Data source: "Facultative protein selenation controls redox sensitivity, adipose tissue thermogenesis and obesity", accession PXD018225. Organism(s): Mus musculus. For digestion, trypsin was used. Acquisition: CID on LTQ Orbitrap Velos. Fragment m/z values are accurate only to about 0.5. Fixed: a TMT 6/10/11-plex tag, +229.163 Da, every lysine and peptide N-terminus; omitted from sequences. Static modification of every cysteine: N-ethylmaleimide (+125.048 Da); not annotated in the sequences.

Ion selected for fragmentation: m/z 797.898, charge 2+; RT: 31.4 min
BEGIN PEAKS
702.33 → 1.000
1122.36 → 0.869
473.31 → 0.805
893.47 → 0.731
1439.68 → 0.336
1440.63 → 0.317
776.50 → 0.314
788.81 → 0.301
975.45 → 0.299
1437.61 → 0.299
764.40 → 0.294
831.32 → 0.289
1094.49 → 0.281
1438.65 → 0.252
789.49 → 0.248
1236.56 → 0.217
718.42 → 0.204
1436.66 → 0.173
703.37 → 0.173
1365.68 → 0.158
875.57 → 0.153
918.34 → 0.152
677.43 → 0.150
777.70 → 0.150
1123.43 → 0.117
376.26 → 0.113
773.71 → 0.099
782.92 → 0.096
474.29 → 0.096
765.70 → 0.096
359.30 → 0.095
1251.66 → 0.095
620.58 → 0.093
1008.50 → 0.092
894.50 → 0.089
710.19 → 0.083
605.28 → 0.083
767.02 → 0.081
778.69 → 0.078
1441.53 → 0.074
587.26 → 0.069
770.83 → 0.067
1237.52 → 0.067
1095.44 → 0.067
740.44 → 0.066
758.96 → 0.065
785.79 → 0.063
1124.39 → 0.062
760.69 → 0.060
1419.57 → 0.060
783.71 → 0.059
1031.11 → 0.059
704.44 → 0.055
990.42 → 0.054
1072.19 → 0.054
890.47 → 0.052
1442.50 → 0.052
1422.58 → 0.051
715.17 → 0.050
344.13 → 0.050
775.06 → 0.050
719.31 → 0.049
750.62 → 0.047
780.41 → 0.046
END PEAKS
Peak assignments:
- b1+ or y1-NH3+, 359.30
- y1+, 376.26
- y2+, 473.31
- y2+ iso1, 474.29
- b2+, 587.26
- y3+, 620.58
- y4+, 677.43
- b3+, 702.33
- b3+ iso1, 703.37
- y5+, 764.40
- precursor-H2O++, 788.81
- b4+, 831.32
- y6+, 893.47
- y6+ iso1, 894.50
- b5+, 918.34
- b6+, 975.45
- y7-H2O+, 990.42
- y7+, 1008.50
- a7+, 1094.49
- b7+, 1122.36
- b7+ iso1, 1123.43
- y8+, 1236.56
- y8+ iso1, 1237.52
Proposed peptide: ECDESGFPK
Probability correct: 99%
Formula: C64[13C]8H109N13[15N]2O23S
Monoisotopic mass: 1593.7751 Da
Share of listed intensity explained: 58%
From protein: VPS35 endosomal protein-sorting factor-like (Vps35l, Q8BWQ6)
Neutral mass: 1593.781 Da
Stretches of unproven order: none